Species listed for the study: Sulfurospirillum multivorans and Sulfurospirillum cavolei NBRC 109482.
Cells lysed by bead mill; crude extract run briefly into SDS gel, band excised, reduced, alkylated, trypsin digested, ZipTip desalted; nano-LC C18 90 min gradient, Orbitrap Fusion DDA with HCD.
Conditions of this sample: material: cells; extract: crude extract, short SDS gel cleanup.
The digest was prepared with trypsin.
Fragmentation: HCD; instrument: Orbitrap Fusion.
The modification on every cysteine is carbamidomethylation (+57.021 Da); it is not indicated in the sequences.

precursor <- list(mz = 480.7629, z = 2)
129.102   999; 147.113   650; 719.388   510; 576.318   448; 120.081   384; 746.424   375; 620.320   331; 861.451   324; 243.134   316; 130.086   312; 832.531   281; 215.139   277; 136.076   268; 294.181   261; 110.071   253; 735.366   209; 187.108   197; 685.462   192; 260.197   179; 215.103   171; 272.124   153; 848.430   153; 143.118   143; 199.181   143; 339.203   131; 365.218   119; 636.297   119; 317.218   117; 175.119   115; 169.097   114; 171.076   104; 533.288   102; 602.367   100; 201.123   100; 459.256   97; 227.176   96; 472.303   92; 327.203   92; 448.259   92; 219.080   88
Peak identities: y1 at 147.113, y2 at 260.197, y3 at 317.218, y4 at 448.259, y6 at 576.318, y8 at 746.424, y9 at 861.451, b2 at 215.103, b3 at 272.124, y1-H2O at 129.102, y1-NH3 at 130.086, a2 at 187.108
Call: VDGIGAMGLK [99%]
PTMs: none
Chemical formula: C41H73N11O13S
Calculated monoisotopic mass: 959.5110 Da
Error: +0.3 ppm
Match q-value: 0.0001
Stretches of unproven order: G5-A6